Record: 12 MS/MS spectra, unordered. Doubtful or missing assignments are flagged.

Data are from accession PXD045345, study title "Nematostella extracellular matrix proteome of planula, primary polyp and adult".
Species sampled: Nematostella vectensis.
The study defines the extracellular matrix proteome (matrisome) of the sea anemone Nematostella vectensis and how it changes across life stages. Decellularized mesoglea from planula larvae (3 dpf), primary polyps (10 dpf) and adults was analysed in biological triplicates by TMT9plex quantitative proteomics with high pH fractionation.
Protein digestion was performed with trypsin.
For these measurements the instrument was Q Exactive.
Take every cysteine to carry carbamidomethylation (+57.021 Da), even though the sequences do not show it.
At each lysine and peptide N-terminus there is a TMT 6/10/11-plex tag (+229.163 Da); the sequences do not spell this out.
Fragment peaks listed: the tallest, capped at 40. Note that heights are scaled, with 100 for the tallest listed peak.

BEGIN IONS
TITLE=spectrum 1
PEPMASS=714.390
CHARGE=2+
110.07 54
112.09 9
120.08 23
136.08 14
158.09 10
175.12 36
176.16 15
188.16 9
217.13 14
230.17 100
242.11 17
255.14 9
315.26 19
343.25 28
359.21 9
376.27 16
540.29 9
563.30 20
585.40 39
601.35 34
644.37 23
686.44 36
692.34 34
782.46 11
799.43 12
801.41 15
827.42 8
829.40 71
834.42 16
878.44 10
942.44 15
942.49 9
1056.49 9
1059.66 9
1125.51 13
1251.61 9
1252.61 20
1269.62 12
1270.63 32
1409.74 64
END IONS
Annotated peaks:
112.09  Imm-R-NH3
136.08  Imm-Y
158.09  y1-NH3
175.12  y1
230.17  whole tag
359.21  b1
878.44  b5
First choice: EVTW[+31.9898]TVLYR
Estimated confidence: long shot, 35%
Other possibilities: none in contention

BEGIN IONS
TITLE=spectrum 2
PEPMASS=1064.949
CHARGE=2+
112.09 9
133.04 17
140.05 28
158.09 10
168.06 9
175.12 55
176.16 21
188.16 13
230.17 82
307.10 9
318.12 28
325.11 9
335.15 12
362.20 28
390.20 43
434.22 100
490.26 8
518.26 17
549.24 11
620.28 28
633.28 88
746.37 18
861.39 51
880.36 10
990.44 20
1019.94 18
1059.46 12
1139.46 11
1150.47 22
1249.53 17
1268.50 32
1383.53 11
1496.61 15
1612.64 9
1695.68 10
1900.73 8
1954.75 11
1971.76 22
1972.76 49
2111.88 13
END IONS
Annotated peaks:
112.09  Imm-R-NH3
133.04  Imm-C(cam)
158.09  y1-NH3
175.12  y1
230.17  whole tag
318.12  y2-NH3
335.15  y2
362.20  a1
390.20  b1
434.22  y3
490.26  a2
518.26  b2
549.24  y4
620.28  y5
633.28  b3
746.37  b4
861.39  b5
880.36  y7
990.44  b6
1139.46  y9
1150.47  b7
1249.53  b8
1268.50  y10
1383.53  y11
1496.61  y12
1695.68  b12
First choice: CQDIDECVMEADVCR
Estimated confidence: near certain, 99%
Other possibilities: none in contention

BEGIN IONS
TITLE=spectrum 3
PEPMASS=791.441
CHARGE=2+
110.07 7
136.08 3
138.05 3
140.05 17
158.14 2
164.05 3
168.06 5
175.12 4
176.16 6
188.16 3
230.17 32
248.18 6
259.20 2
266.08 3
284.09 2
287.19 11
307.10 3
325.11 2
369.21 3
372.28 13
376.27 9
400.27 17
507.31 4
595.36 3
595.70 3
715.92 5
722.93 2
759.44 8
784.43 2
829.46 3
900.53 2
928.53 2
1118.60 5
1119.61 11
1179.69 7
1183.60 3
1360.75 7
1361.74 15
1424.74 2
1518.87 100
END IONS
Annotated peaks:
230.17  whole tag
259.20  a1
287.19  b1
372.28  a2
376.27  y1
400.27  b2
507.31  y2
759.44  precursor-CH4SO^2+
829.46  b7
900.53  a8
928.53  b8
1118.60  y9-CH4SO
First choice: GLP[+15.9949]GTSAVM[+15.9949]MK
Estimated confidence: likely, 70%
Other possibilities: none in contention

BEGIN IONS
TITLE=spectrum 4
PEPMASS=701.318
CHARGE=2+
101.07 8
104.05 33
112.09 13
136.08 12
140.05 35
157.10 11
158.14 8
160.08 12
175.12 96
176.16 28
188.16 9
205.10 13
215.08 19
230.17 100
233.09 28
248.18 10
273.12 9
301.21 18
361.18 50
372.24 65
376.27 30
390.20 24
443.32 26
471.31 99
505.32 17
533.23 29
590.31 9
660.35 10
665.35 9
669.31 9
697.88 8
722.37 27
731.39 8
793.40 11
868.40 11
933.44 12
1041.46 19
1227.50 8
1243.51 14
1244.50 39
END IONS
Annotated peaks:
112.09  Imm-R-NH3
136.08  Imm-Y
175.12  y1
230.17  whole tag
273.12  y2-NH3
361.18  y3
390.20  b1
533.23  y5
590.31  b3
868.40  b5
First choice: CVTYDGDADR at M+1
Estimated confidence: near certain, 99%
Other possibilities: none in contention

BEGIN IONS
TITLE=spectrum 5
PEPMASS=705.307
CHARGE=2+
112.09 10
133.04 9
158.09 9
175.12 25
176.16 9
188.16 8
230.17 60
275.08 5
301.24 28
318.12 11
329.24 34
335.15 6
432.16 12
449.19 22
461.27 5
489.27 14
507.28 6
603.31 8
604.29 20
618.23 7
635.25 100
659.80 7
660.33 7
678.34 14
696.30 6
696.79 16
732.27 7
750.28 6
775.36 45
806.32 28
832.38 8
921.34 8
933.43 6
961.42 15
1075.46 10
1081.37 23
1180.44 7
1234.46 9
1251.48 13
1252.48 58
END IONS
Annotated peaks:
112.09  Imm-R-NH3
133.04  Imm-C(cam)
158.09  y1-NH3
175.12  y1
230.17  whole tag
275.08  int CN
301.24  a1
318.12  y2-NH3
329.24  b1
335.15  y2
432.16  y3-NH3
449.19  y3
461.27  a2
489.27  b2
603.31  b3
618.23  y5-NH3
635.25  y5
660.33  b4
696.30  precursor-H2O^2+
696.79  precursor-NH3^2+
732.27  y6-H2O
750.28  y6
775.36  b5
832.38  b6
921.34  y8
933.43  a7
961.42  b7
1075.46  b8
1081.37  y9
First choice: VCNGN[+0.9840]GENCR
Estimated confidence: very likely, 95%
Other possibilities: none in contention

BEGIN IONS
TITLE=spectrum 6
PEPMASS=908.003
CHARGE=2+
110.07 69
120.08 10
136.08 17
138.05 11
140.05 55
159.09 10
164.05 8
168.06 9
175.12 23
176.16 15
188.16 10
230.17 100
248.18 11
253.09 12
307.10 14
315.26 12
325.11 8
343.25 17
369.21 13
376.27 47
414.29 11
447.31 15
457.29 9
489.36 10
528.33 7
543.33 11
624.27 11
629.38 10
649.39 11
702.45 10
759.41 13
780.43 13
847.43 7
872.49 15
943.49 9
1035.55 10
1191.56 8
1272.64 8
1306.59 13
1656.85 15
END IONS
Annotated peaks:
136.08  Imm-Y
230.17  whole tag
315.26  a1
343.25  b1
376.27  y1
414.29  b2
489.36  y2
543.33  b3
649.39  y3
759.41  b5
780.43  y4
872.49  b6
943.49  y5
1035.55  b7
1272.64  y8
First choice: LAESELYMCLK
Estimated confidence: very likely, 90%
Other possibilities: none in contention

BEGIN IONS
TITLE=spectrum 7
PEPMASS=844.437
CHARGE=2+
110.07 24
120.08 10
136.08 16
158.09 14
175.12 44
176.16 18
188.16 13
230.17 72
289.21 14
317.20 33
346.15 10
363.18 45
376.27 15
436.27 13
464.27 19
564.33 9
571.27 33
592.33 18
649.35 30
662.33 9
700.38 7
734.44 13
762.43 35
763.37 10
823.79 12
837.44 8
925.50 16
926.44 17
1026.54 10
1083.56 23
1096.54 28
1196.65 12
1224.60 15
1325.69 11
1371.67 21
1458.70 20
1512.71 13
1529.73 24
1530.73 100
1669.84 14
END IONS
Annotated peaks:
120.08  Imm-F
136.08  Imm-Y
158.09  y1-NH3
175.12  y1
230.17  whole tag
289.21  a1
317.20  b1
346.15  y3-NH3
363.18  y3
436.27  a2
464.27  b2
564.33  a3
592.33  b3
649.35  b4
662.33  y6
734.44  a5
762.43  b5
763.37  y7
925.50  b6
926.44  y8
1026.54  b7
1083.56  b8
1096.54  y10
1196.65  b9
1224.60  y11
1325.69  b10
1371.67  y12
First choice: SFQGIYTGLEGMR
Estimated confidence: near certain, 99%
Other possibilities: none in contention

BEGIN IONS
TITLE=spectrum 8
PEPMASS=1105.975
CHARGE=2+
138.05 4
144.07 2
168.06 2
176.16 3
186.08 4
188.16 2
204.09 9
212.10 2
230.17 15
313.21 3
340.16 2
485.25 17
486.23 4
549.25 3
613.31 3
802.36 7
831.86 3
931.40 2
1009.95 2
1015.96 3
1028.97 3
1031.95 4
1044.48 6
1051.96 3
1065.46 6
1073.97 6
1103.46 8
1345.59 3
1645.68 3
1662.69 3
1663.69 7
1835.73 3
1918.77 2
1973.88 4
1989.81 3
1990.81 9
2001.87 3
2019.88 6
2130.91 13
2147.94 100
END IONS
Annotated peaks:
230.17  whole tag
485.25  b3-CH4SO
486.23  y4
549.25  b3
613.31  b4-CH4SO
802.36  y6
931.40  y7
1044.48  y8
1073.97  precursor-CH4SO^2+
1103.46  b8-CH4SO
1345.59  b10-CH4SO
1662.69  y13
First choice: M[+15.9949]GDQCQSDIECRPNQQ
Estimated confidence: very likely, 90%
Other possibilities: none in contention

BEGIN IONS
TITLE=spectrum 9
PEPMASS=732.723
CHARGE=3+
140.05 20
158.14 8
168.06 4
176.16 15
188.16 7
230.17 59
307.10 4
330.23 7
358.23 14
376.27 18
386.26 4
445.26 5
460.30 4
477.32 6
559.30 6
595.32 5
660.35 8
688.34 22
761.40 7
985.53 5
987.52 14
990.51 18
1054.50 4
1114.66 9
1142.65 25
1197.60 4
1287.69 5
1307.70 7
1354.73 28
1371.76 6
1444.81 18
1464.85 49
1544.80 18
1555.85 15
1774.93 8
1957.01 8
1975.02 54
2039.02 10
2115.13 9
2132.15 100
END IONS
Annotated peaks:
230.17  whole tag
330.23  a1
358.23  b1
376.27  y1
445.26  b2
460.30  y2-NH3
477.32  y2
559.30  b3
660.35  a4
688.34  b4
990.51  y6-CH4SO
1054.50  y6
1114.66  a6
1142.65  b6
1354.73  b8
1444.81  y8-CH4SO
1774.93  y11-CH4SO
First choice: QSNEPKPDW[+31.9898]M[+15.9949]TK
Estimated confidence: very likely, 90%
Other possibilities: none in contention

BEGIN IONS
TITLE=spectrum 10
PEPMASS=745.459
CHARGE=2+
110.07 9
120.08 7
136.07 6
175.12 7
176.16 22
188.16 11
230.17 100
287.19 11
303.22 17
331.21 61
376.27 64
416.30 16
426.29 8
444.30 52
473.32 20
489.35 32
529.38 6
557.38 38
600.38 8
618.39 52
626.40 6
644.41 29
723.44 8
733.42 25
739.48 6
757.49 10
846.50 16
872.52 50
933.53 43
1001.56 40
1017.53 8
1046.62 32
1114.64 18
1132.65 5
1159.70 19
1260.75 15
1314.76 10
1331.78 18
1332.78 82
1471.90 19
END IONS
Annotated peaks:
230.17  whole tag
303.22  a1
331.21  b1
376.27  y1
416.30  a2
426.29  b2-H2O
444.30  b2
489.35  y2
529.38  a3
557.38  b3
600.38  y3-H2O
618.39  y3
626.40  b4-H2O
644.41  b4
733.42  y4
739.48  b5-H2O
757.49  b5
846.50  y5
872.52  b6
933.53  y6
1001.56  b7
1046.62  y7
1114.64  b8
1159.70  y8
First choice: TLLSLDEIK
Estimated confidence: toss-up, 50%
Other possibilities: TILSLDEIK - toss-up, 50%
The I/L forms fit the peaks equally well.

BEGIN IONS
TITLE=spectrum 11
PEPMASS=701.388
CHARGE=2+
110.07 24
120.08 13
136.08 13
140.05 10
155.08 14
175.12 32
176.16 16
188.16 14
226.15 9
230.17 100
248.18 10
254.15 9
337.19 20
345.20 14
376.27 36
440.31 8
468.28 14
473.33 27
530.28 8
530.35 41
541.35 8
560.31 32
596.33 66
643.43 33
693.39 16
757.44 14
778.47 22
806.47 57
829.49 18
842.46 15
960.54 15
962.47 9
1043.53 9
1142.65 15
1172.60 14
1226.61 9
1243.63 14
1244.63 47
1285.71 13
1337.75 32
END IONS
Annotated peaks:
175.12  y1
230.17  whole tag
440.31  b2
541.35  b3
560.31  y5
842.46  b5
962.47  y8
1043.53  b7
First choice: PLTWDNSLAR
Estimated confidence: likely, 80%
Other possibilities: none in contention

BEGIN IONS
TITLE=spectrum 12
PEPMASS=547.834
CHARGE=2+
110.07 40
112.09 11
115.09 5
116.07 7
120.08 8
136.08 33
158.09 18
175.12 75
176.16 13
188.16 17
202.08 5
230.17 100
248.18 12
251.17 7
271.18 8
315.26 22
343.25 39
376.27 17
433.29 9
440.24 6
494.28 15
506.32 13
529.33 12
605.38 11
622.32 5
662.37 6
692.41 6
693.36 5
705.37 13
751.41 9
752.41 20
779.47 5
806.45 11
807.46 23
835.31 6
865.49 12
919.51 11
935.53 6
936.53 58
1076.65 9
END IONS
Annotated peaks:
112.09  Imm-R-NH3
136.08  Imm-Y
158.09  y1-NH3
175.12  y1
230.17  whole tag
271.18  y2-NH3
315.26  a1
343.25  b1
506.32  b2
605.38  b3
692.41  b4
751.41  y6
752.41  y6 iso1
806.45  b5
807.46  b5 iso1
First choice: LYVSNLR at M+1
Estimated confidence: near certain, 99%
Other possibilities: none in contention